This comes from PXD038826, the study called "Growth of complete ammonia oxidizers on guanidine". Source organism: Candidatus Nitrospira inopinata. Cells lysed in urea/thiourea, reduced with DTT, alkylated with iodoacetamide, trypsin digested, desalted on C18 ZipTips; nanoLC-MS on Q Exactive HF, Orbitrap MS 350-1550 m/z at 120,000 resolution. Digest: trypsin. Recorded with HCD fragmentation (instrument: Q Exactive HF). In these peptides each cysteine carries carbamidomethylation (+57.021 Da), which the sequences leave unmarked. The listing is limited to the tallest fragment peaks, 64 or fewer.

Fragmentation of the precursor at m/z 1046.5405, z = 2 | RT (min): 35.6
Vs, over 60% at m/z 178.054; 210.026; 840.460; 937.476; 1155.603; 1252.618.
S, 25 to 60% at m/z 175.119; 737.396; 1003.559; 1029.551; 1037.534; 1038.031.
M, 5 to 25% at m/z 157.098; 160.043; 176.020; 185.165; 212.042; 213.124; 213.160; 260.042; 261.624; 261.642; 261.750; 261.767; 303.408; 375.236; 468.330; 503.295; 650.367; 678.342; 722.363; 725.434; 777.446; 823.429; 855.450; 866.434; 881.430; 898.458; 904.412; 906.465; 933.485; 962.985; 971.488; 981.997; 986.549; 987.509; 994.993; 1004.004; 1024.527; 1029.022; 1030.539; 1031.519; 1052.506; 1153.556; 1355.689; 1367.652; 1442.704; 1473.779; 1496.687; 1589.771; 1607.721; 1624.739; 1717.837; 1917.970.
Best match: VIVRQEDVTDAESFQLSR (secure)
Theoretical neutral mass: 2091.0596 Da; Error: +3.2 ppm; Source protein: Ribonuclease Y (rny, A0A0S4KVB0); Residues: 477-494; Organism: Candidatus Nitrospira; Neutral mass: 2091.066 Da
Peaks accounted for: 937.476 y8; 840.460 b7; 1155.603 b10; 1252.618 y11; 175.119 y1; 1038.031 p-NH3++; 737.396 y6; 1037.534 p-H2O++; 213.160 b2; 1355.689 b12; 1367.652 y12; 725.434 b6; 1153.556 y10; 468.330 b4; 185.165 a2; 1589.771 b14; 1624.739 y14; 866.434 y7; 1496.687 y13; 1442.704 b13; 650.367 y5; 1052.506 y9; 1917.970 b17; 503.295 y4; 375.236 y3; 1607.721 y14-NH3; 1717.837 b15; 678.342 b12++; 823.429 b7-NH3